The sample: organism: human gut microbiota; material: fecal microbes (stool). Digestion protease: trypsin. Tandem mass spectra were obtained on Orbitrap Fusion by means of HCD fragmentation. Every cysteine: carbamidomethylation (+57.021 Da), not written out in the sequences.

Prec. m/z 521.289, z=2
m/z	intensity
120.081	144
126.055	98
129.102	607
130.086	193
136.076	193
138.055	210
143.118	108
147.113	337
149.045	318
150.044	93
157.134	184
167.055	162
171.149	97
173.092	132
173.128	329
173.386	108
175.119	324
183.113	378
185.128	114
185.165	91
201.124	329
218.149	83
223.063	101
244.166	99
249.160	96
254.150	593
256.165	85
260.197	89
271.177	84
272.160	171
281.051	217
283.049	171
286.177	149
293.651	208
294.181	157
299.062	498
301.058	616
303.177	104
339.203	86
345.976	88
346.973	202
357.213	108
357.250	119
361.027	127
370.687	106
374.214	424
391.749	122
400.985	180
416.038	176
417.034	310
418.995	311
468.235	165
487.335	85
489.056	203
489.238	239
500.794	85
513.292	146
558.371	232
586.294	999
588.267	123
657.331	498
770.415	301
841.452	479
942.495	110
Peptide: VTAIAPDAQR
Match confidence: very strong
PTMs: none; Molecular formula: C44H76N14O15; Explained intensity: 42%; Bond coverage: 9 of 9; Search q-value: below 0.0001; Observed mass: 1040.563 Da; Order taken from the database: none
Fragment annotation:
173.13,a2
175.12,y1
183.11,b2-H2O
201.12,b2
244.17,a3
254.15,b3-H2O
256.17,int(AIA)
272.16,b3
286.18,int(TAI)
293.65,y5++
303.18,y2
357.21,int(TAIA)
374.21,y3
489.24,y4
586.29,y5
657.33,y6
770.42,y7
841.45,y8
942.50,y9